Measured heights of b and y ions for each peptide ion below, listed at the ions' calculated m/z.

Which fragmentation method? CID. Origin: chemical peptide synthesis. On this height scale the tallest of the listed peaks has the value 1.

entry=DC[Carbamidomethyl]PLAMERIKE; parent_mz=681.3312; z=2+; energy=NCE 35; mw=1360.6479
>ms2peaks
	276.065,0.35 (b2)
	276.155,0.35 (y2)
	373.118,0.04 (b3)
	389.239,0.10 (y3)
	403.215,0.02 (y6^2)
	486.202,0.08 (b4)
	487.215,0.09 (b8^2)
	495.276,0.09 (y8^2)
	543.757,0.40 (b9^2)
	543.802,0.40 (y9^2)
	545.341,0.09 (y4)
	557.239,0.06 (b5)
	607.805,0.94 (b10^2)
	623.818,1.00 (y10^2)
	674.383,0.08 (y5)
	688.279,0.01 (b6)
	805.424,0.12 (y6)
	817.322,0.05 (b7)
	876.461,0.15 (y7)
	973.423,0.24 (b8)
	989.545,0.09 (y8)
	1086.507,0.73 (b9)
	1086.598,0.73 (y9)
	1214.602,0.15 (b10)

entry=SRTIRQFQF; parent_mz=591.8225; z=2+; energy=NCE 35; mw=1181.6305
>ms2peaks
	166.086,0.01 (y1)
	244.140,0.19 (b2)
	294.145,0.14 (y2)
	307.690,0.15 (b5^2)
	345.188,0.15 (b3)
	363.190,0.23 (y5^2)
	371.720,0.24 (b6^2)
	419.732,0.05 (y6^2)
	441.213,0.05 (y3)
	445.254,0.48 (b7^2)
	458.272,0.30 (b4)
	470.256,0.05 (y7^2)
	509.283,0.99 (b8^2)
	548.307,0.16 (y8^2)
	614.373,0.23 (b5)
	725.373,1.00 (y5)
	742.432,0.02 (b6)
	838.457,0.23 (y6)
	889.500,0.03 (b7)
	939.505,0.75 (y7)
	1017.559,0.01 (b8)

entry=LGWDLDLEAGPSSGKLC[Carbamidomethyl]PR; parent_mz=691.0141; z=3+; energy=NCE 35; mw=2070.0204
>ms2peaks
	216.605,0.01 (y3^2)
	272.172,0.01 (y2)
	273.147,0.01 (y4^2)
	337.194,0.01 (y5^2)
	357.192,0.07 (b3)
	365.705,0.01 (y6^2)
	409.221,0.04 (y7^2)
	432.202,0.04 (y3)
	452.737,0.01 (y8^2)
	472.219,0.17 (b4)
	501.263,0.07 (y9^2)
	529.774,0.40 (y10^2)
	545.286,0.05 (y4)
	565.293,0.45 (y11^2)
	585.303,0.14 (b5)
	629.814,0.49 (y12^2)
	673.381,0.38 (y5)
	686.356,0.01 (y13^2)
	700.330,0.04 (b6)
	730.403,0.02 (y6)
	743.870,1.00 (y14^2)
	800.412,0.65 (y15^2)
	813.414,0.07 (b7)
	817.435,0.04 (y7)
	820.420,0.03 (b16^2)
	857.925,0.92 (y16^2)
	900.435,0.04 (b17^2)
	904.467,0.04 (y8)
	942.457,0.07 (b8)
	948.962,0.06 (b18^2)
	950.965,0.45 (y17^2)
	1001.520,0.03 (y9)
	1013.494,0.07 (b9)
	1058.541,0.01 (y10)
	1070.515,0.02 (b10)
	1129.578,0.01 (y11)
	1167.568,0.01 (b11)
	1254.600,0.01 (b12)
	1258.621,0.01 (y12)
	1341.632,0.01 (b13)
	1398.654,0.01 (b14)